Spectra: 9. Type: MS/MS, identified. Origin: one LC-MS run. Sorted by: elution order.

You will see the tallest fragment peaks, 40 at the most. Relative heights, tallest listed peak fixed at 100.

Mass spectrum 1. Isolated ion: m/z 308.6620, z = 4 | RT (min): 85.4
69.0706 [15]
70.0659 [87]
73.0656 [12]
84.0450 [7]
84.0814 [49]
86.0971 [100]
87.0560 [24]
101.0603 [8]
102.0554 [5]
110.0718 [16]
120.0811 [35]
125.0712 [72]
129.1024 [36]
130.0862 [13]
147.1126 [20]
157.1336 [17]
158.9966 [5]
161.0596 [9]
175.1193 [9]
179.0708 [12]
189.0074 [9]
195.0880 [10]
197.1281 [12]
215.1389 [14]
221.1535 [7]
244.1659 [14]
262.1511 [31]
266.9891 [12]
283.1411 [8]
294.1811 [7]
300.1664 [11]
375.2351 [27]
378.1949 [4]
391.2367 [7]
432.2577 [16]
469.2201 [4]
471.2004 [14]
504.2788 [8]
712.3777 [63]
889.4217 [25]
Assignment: KGNIGHM(ox)PSFK
Posterior probability: 90%
Intensity explained: 48%; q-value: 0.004; Precursor neutral mass: 1230.619 Da; Stretches of unproven order: K1-N3, I4-S9
Fragment annotation:
m/z 70.0659: immonium P
m/z 84.0814: immonium K-NH3
m/z 86.0971: immonium L/I
m/z 87.0560: immonium N
m/z 110.0718: immonium H
m/z 120.0811: immonium F
m/z 129.1024: y1-H2O
m/z 130.0862: y1-NH3
m/z 147.1126: y1
m/z 283.1411: b3-NH3
m/z 294.1811: y2
m/z 300.1664: b3

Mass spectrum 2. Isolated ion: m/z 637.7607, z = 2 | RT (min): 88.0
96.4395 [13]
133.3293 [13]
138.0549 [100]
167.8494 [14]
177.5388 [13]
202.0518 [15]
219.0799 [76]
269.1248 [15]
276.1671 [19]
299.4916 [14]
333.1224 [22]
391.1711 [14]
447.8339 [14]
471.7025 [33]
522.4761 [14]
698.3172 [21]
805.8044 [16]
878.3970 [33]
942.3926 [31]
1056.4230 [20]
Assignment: AM(ox)NPM(ox)SDGYTR
Posterior probability: 90%
Intensity explained: 53%; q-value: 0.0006; Precursor neutral mass: 1273.507 Da; Stretches of unproven order: A1-M2, P4-M5, S6-Y9, T10-R11
Fragment annotation:
m/z 219.0799: b2
m/z 269.1248: b3-CH4SO
m/z 276.1671: y2
m/z 333.1224: b3
m/z 471.7025: y8++
m/z 698.3172: y6
m/z 878.3970: y8-CH4SO
m/z 942.3926: y8
m/z 1056.4230: y9

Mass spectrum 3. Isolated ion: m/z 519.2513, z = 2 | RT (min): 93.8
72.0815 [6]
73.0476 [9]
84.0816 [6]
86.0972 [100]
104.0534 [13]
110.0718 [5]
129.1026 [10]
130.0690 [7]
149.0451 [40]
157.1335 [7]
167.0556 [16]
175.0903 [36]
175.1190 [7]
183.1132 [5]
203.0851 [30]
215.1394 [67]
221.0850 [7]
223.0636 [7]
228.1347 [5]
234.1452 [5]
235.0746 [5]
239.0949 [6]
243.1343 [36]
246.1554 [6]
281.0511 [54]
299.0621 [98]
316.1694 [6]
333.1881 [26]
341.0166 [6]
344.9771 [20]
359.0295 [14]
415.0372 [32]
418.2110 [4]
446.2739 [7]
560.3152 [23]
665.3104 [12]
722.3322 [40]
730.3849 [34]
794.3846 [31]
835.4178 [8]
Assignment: MALGGASSESK
Posterior probability: 90%
Intensity explained: 32%; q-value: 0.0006; Precursor neutral mass: 1036.488 Da; Stretches of unproven order: M1-A2, G5-E9, S10-K11
Fragment annotation:
m/z 84.0816: immonium K-NH3
m/z 86.0972: immonium L/I
m/z 104.0534: immonium M
m/z 129.1026: y1-H2O
m/z 175.0903: a2
m/z 203.0851: b2
m/z 228.1347: int LGG
m/z 234.1452: y2
m/z 316.1694: b3
m/z 418.2110: y9++
m/z 665.3104: y7
m/z 722.3322: y8
m/z 835.4178: y9
Likely co-fragmented peptide: IESM(ox)NLSAR/2 at m/z 518.76, with y1 175.1190, b2 243.1343, y2 246.1554, y3 333.1881, y4 446.2739, y5 560.3152, y7 794.3846

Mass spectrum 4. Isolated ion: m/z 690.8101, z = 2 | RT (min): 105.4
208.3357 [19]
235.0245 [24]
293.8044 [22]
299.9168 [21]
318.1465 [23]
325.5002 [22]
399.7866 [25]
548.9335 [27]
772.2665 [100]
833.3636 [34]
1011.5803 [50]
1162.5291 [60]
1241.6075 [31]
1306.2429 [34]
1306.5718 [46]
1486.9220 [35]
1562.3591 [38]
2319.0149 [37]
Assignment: AM(ox)VMVNNEEEAK
Posterior probability: 90%
Intensity explained: 18%; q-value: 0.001; Precursor neutral mass: 1379.606 Da; Stretches of unproven order: A1-M2, M4-V5, N6-K12
Fragment annotation:
m/z 318.1465: b3
m/z 833.3636: y7
m/z 1162.5291: y10

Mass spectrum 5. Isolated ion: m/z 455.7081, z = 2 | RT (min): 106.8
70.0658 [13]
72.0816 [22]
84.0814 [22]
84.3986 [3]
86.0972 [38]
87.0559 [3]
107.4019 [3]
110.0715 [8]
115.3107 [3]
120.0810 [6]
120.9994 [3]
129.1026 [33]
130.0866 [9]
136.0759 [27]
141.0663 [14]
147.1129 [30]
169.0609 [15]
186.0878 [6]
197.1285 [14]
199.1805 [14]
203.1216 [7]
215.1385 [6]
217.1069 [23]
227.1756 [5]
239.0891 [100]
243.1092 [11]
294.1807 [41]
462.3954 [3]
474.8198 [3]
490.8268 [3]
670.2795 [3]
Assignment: ANGC(cam)VDFK
Posterior probability: 95%
Intensity explained: 40%; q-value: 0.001; Precursor neutral mass: 909.402 Da; Stretches of unproven order: A1-N2, C4-D6
Fragment annotation:
m/z 72.0816: immonium V
m/z 84.0814: immonium K-NH3
m/z 87.0559: immonium N
m/z 120.0810: immonium F
m/z 129.1026: y1-H2O
m/z 130.0866: y1-NH3
m/z 147.1129: y1
m/z 169.0609: b2-NH3
m/z 186.0878: b2
m/z 243.1092: b3
m/z 294.1807: y2

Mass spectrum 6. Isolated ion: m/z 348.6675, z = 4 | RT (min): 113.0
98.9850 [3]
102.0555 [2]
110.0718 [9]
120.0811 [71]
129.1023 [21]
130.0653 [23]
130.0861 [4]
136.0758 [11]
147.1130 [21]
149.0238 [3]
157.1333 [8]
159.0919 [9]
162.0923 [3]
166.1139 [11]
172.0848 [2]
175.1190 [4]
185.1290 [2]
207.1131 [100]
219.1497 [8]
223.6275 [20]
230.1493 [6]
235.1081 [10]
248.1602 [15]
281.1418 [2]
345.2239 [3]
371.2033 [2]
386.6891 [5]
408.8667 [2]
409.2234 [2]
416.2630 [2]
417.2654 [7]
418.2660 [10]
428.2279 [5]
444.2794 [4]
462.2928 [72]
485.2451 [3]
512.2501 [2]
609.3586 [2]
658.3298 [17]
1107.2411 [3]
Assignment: KGTWM(ox)NPDDRR
Posterior probability: 90%
Intensity explained: 13%; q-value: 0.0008; Precursor neutral mass: 1390.641 Da; Stretches of unproven order: K1-M5
Fragment annotation:
m/z 159.0919: immonium W
m/z 166.1139: y2++
m/z 175.1190: y1
m/z 223.6275: y3++
m/z 281.1418: y4++
m/z 386.6891: y6++
m/z 658.3298: y5

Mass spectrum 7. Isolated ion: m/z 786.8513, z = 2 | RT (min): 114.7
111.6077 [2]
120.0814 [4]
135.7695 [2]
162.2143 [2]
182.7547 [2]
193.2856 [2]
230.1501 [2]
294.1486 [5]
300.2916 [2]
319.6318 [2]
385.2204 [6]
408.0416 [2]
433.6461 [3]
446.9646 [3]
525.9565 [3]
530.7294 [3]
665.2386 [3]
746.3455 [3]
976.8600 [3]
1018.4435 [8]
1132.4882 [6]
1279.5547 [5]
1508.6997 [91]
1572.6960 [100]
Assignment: RLDENTSSDNFM(ox)K
Posterior probability: 90%
Intensity explained: 52%; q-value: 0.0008; Precursor neutral mass: 1571.688 Da; Stretches of unproven order: R1-D3, E4-D9, M12-K13
Fragment annotation:
m/z 120.0814: immonium F
m/z 230.1501: y2-CH4SO
m/z 294.1486: y2
m/z 385.2204: b3
m/z 1018.4435: b9
m/z 1132.4882: b10
m/z 1279.5547: b11
m/z 1572.6960: precursor

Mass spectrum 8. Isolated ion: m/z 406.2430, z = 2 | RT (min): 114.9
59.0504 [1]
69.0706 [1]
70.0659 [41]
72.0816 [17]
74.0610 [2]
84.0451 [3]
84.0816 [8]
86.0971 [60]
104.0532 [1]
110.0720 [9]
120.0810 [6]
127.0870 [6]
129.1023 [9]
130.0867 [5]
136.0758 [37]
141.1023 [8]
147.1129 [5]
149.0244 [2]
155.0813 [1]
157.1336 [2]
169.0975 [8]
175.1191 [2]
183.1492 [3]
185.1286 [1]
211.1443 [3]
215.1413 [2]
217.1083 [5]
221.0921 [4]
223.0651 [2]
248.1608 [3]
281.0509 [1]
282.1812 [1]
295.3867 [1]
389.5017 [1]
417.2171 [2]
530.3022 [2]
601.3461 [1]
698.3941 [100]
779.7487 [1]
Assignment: IPAINQR
Posterior probability: 90%
Intensity explained: 64%; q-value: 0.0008; Precursor neutral mass: 810.471 Da; Stretches of unproven order: N5-Q6
Fragment annotation:
m/z 70.0659: immonium P
m/z 84.0451: immonium Q-NH3
m/z 86.0971: immonium L/I
m/z 141.1023: int PA-CO
m/z 157.1336: int AI-CO
m/z 169.0975: int PA
m/z 175.1191: y1
m/z 183.1492: a2
m/z 185.1286: int AI
m/z 211.1443: b2
m/z 282.1812: b3
m/z 417.2171: y3
m/z 530.3022: y4
m/z 601.3461: y5
m/z 698.3941: y6

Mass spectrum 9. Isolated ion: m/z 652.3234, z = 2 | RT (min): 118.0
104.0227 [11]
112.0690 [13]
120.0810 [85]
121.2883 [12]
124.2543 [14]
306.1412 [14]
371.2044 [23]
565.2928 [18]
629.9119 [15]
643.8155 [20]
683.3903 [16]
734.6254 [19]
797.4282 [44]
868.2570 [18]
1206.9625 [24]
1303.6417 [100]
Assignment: SSFGQNALQHSK
Posterior probability: 90%
Intensity explained: 69%; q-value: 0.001; Precursor neutral mass: 1302.632 Da; Stretches of unproven order: F3-Q5, A7-Q9, H10-K12
Fragment annotation:
m/z 120.0810: immonium F
m/z 371.2044: y3
m/z 565.2928: y10++
m/z 643.8155: precursor-NH3++
m/z 683.3903: y6
m/z 797.4282: y7
m/z 1303.6417: precursor

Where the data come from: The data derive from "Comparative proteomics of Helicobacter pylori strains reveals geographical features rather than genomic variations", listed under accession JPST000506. The sample: organism: Helicobacter pylori. Digestion was done with trypsin.